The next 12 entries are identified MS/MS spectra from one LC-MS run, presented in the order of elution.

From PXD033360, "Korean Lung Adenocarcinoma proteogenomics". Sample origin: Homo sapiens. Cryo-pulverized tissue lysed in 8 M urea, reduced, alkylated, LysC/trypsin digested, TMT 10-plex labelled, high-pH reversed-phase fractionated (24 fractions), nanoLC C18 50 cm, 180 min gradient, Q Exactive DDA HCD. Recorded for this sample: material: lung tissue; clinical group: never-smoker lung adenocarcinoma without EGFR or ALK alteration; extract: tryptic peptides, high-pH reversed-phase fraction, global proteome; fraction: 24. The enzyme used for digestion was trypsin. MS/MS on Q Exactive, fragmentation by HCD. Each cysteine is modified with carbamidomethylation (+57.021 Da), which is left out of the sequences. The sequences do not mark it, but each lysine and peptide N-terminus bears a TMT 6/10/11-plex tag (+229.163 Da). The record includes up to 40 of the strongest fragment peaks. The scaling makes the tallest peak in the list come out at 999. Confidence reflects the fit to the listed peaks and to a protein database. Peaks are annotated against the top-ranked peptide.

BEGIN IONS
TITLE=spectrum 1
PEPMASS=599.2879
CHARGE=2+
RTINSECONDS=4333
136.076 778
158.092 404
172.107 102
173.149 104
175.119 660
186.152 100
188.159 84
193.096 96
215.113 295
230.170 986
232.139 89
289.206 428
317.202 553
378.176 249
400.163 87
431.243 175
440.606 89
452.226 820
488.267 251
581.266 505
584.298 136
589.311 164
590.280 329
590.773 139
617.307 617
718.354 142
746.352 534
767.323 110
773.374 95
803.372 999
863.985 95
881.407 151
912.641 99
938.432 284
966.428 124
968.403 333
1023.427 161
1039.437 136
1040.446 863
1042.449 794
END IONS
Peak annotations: y1 = 175.119, y2 = 232.139, y4 = 452.226, y5 = 581.266, y7 = 767.323, b1 = 317.202, b2 = 431.243, b3 = 488.267, b4 = 617.307, b5 = 746.352, b6 = 803.372, b7 = 966.428, y1-17 = 158.092, y2-17 = 215.113, y3-17 = 378.176, a1 = 289.206, a4 = 589.311, a5 = 718.354, parent-18^2+ = 590.280, parent-17^2+ = 590.773, Y immonium = 136.076, cleaved tag = 230.170
Proposed peptide: SNGEEGYGR - 0.99
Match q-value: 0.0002
Measured neutral mass: 1196.561 Da

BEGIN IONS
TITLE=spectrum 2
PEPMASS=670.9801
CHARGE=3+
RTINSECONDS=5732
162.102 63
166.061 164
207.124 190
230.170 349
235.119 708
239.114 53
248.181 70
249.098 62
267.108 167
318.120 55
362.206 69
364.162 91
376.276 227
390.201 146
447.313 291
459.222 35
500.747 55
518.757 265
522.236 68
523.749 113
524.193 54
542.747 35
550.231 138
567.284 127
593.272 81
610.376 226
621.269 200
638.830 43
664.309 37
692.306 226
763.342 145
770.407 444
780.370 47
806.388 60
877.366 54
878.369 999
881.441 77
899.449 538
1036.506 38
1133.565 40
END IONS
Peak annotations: y1 = 376.276, y2 = 447.313, y3 = 610.376, y4 = 770.407, y5 = 899.449, y6 = 1036.506, y6^2+ = 518.757, y7 = 1133.565, y7^2+ = 567.284, b1 = 390.201, b2 = 550.231, b3 = 621.269, b4 = 692.306, b5 = 763.342, b6 = 878.369, y5-18 = 881.441, a1 = 362.206, a2 = 522.236, a3 = 593.272, a4 = 664.309, internal-PH-28 = 207.124, internal-PH = 235.119, internal-HE-28 = 239.114, internal-HE-18 = 249.098, internal-HE = 267.108, internal-PHE = 364.162, internal-PHEC = 524.193, cleaved tag = 230.170
Proposed peptide: CCAAADPHECYAK - 0.99
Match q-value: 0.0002
Measured neutral mass: 2009.918 Da

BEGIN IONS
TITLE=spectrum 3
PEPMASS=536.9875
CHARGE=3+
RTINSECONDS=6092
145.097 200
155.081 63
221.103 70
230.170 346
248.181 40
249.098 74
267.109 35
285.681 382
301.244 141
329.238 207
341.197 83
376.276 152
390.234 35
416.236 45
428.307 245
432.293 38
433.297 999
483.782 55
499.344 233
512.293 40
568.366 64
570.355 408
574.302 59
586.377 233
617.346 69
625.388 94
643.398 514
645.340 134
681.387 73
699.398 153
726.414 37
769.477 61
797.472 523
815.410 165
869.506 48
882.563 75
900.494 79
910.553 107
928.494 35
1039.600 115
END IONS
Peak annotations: y1 = 376.276, y2 = 433.297, y3 = 570.355, y3^2+ = 285.681, y4 = 699.398, y6 = 869.506, y7^2+ = 483.782, y8^2+ = 512.293, b1 = 329.238, b2 = 428.307, b3 = 499.344, b4 = 586.377, b5 = 643.398, b7 = 797.472, b8 = 910.553, b9 = 1039.600, b11^2+ = 617.346, y4-18 = 681.387, y4-18^2+ = 341.197, b4-18 = 568.366, b5-18 = 625.388, a1 = 301.244, a7 = 769.477, a8 = 882.563, internal-GP = 155.081, internal-EH-18 = 249.098, internal-EH = 267.109, cleaved tag = 230.170
Proposed peptide: VVASGPGLEHGK - 0.99
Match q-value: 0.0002
Measured neutral mass: 1607.941 Da

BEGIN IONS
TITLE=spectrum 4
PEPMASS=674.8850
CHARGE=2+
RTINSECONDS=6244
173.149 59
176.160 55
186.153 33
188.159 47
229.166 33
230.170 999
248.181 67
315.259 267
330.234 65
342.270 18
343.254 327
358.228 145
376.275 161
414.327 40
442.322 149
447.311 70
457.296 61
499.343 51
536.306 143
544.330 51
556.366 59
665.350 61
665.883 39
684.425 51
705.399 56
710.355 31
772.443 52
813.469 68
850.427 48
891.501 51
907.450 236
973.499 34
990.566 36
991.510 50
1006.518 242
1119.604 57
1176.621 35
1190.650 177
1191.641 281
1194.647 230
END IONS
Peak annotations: y1 = 376.275, y2 = 536.306, y3 = 665.350, y5 = 850.427, y6 = 907.450, y7 = 1006.518, b1 = 343.254, b2 = 442.322, b3 = 499.343, b4 = 556.366, b5 = 684.425, b6 = 813.469, b7 = 973.499, a1 = 315.259, a2 = 414.327, parent-18^2+ = 665.883, cleaved tag = 230.170
Proposed peptide: IVGGQECK - 0.99
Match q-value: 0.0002
Measured neutral mass: 1347.755 Da

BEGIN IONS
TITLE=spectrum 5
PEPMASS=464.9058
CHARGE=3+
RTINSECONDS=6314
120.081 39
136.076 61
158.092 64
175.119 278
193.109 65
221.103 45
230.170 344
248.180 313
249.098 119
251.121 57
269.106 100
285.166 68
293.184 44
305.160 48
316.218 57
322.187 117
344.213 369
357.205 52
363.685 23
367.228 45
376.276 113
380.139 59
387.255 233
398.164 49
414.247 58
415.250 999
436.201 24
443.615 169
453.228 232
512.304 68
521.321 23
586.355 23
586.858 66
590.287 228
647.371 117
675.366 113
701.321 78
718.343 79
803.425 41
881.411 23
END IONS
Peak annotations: y1 = 175.119, y2 = 322.187, y3 = 453.228, y4 = 590.287, y5 = 718.343, y6 = 881.411, b1 = 344.213, b2 = 415.250, b3 = 512.304, b4 = 675.366, b5 = 803.425, y1-17 = 158.092, y2-17 = 305.160, y3-17 = 436.201, y5-17 = 701.321, a1 = 316.218, a2 = 387.255, a4 = 647.371, internal-HM = 269.106, F immonium = 120.081, Y immonium = 136.076, cleaved tag = 230.170
Proposed peptide: NAPYQHMFR - 0.99
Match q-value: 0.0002
Measured neutral mass: 1391.696 Da

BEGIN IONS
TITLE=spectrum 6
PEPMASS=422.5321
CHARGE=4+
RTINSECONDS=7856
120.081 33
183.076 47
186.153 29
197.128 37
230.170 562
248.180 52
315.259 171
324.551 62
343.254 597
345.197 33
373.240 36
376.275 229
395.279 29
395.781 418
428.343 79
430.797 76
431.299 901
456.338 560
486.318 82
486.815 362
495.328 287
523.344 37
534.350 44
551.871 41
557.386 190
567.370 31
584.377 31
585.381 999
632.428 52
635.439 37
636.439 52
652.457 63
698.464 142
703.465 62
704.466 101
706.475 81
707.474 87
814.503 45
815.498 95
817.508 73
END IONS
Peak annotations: y1 = 376.275, y3^2+ = 395.781, y4^2+ = 431.299, y5^2+ = 495.328, y6^2+ = 551.871, b1 = 343.254, b2 = 456.338, b3 = 585.381, b4 = 698.464, y5-17^2+ = 486.815, b3-18 = 567.370, a1 = 315.259, a2 = 428.343, a3 = 557.386, cleaved tag = 230.170
Proposed peptide: LIELQAGKK - 0.99
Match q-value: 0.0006
Measured neutral mass: 1686.099 Da

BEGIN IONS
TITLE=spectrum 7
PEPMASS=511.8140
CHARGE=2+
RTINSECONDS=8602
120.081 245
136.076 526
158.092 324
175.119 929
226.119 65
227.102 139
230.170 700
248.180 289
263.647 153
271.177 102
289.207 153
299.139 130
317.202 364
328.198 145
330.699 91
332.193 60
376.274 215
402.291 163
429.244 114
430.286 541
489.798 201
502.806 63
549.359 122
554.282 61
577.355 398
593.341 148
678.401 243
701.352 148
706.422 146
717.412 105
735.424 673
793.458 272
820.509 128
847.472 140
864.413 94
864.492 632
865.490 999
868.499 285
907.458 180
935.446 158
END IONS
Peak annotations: y1 = 175.119, y5 = 593.341, y6 = 706.422, b1 = 317.202, b2 = 430.286, b3 = 577.355, b4 = 678.401, b5 = 735.424, y1-17 = 158.092, y2-17 = 271.177, y3-17 = 328.198, y4-17 = 429.244, b5-18 = 717.412, a1 = 289.207, a2 = 402.291, a3 = 549.359, parent-18^2+ = 502.806, F immonium = 120.081, cleaved tag = 230.170
Proposed peptide: SLFTGLR - 0.99
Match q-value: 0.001
Measured neutral mass: 1021.613 Da

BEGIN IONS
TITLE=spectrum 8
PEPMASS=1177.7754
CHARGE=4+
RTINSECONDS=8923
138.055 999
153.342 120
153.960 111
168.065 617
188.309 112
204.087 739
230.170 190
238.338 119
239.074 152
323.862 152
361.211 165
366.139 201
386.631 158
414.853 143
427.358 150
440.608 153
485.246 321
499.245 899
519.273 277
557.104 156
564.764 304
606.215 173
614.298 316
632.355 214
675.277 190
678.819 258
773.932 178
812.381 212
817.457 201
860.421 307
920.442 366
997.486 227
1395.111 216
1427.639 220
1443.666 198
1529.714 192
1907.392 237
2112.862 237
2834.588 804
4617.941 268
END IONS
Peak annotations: y4 = 519.273, y5 = 632.355, y7 = 920.442, y11 = 1427.639, b1 = 361.211, b5 = 860.421, b6 = 997.486, b6^2+ = 499.245, b7^2+ = 564.764, b8^2+ = 614.298, b9^2+ = 678.819, b10 = 1443.666, b12-18^2+ = 812.381, cleaved tag = 230.170
Proposed peptide: MPICEHMVESPTCSQM[Oxidation]SNLVCGTDGLTYTNECQLCLAR - 0.90
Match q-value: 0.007
Measured neutral mass: 4707.072 Da

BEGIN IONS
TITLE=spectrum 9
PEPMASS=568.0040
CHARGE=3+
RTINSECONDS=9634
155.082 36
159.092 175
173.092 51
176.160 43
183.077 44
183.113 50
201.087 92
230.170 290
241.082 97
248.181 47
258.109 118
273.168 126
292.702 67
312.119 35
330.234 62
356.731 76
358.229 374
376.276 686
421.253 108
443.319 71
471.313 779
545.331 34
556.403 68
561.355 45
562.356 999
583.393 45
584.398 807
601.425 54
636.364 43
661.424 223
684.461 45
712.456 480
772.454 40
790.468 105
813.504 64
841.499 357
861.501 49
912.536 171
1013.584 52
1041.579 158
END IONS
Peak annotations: y1 = 376.276, y2 = 562.356, y3 = 661.424, y4 = 790.468, y5 = 861.501, b1 = 358.229, b2 = 471.313, b3 = 584.398, b4 = 712.456, b5 = 841.499, b6 = 912.536, b7 = 1041.579, y2-17 = 545.331, y2-17^2+ = 273.168, y4-18 = 772.454, a1 = 330.234, a2 = 443.319, a3 = 556.403, a4 = 684.461, a5 = 813.504, a7 = 1013.584, internal-EA-28 = 173.092, internal-EA-18 = 183.077, internal-EA = 201.087, internal-QE = 258.109, W immonium = 159.092, cleaved tag = 230.170
Proposed peptide: QLLQEAEVWK - 0.99
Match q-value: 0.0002
Measured neutral mass: 1700.990 Da

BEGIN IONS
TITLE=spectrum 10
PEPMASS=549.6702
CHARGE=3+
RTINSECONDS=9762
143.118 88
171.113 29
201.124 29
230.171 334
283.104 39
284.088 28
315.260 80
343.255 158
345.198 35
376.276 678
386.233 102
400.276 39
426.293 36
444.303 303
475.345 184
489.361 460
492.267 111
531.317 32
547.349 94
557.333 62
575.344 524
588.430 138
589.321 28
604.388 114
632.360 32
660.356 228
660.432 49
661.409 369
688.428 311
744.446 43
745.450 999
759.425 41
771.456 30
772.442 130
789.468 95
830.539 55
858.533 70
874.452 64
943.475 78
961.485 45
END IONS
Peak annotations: y1 = 376.276, y2 = 489.361, y3 = 604.388, y4 = 661.409, y5 = 789.468, b1 = 343.255, b2 = 444.303, b3 = 575.344, b4 = 688.428, b5 = 745.450, b6 = 858.533, y5-18 = 771.456, y5-17 = 772.442, y5-18^2+ = 386.233, b2-18 = 426.293, b3-18 = 557.333, a1 = 315.260, a3 = 547.349, a4 = 660.432, a6 = 830.539, internal-LG-28 = 143.118, internal-LG = 171.113, cleaved tag = 230.171
Proposed peptide: ITMLGIQGDLK - 0.99
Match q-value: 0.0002
Measured neutral mass: 1645.989 Da

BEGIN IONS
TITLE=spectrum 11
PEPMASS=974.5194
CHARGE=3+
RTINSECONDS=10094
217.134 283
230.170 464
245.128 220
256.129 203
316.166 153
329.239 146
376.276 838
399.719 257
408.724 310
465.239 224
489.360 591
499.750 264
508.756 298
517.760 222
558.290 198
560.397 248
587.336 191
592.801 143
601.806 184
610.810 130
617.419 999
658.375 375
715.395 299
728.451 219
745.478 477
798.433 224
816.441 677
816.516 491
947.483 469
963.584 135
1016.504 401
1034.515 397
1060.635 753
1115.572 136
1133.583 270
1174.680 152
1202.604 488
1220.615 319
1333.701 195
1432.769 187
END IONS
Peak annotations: y1 = 376.276, y2 = 489.360, y3 = 560.397, y4 = 617.419, y5 = 745.478, y6 = 816.516, y7 = 963.584, y8 = 1060.635, y9 = 1174.680, b1 = 329.239, b4 = 587.336, b5 = 658.375, b6 = 715.395, b7 = 816.441, b8 = 947.483, b9 = 1034.515, b10 = 1133.583, b11 = 1220.615, b12 = 1333.701, b13 = 1432.769, y5-17 = 728.451, b7-18 = 798.433, b9-18 = 1016.504, b10-18 = 1115.572, b11-18 = 1202.604, internal-PF-28 = 217.134, internal-PF = 245.128, internal-PFA = 316.166, cleaved tag = 230.170
Proposed peptide: VSNGAGTMSVSLVADENPFAQGALK - 0.99
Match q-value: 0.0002
Measured neutral mass: 2920.536 Da

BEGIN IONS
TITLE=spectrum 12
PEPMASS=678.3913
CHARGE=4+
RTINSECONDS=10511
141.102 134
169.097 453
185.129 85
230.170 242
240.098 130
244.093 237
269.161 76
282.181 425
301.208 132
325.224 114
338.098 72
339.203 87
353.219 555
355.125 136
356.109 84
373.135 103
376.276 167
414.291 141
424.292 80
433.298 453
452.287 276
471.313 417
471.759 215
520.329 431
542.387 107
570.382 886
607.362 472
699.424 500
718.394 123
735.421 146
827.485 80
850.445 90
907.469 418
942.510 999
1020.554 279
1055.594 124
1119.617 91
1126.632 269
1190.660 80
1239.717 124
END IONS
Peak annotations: y1 = 376.276, y2 = 433.298, y3 = 520.329, y4 = 607.362, y5 = 735.421, y6 = 850.445, y7 = 907.469, y8 = 1020.554, y9 = 1119.617, y10 = 1190.660, b1 = 301.208, b2 = 414.291, b3 = 471.313, b4 = 570.382, b5 = 699.424, b6 = 827.485, b7 = 942.510, b8 = 1055.594, b9 = 1126.632, b10 = 1239.717, y5-17 = 718.394, a4 = 542.387, internal-PA-28 = 141.102, internal-PA = 169.097, internal-LA = 185.129, internal-QD = 244.093, internal-ALP = 282.181, internal-ALPA = 353.219, internal-EQD-18 = 355.125, internal-EQD = 373.135, internal-PAIAV = 452.287, cleaved tag = 230.170
Proposed peptide: ALGVEQDLALPAIAVIGDQSSGK - 0.99
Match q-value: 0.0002
Measured neutral mass: 2709.536 Da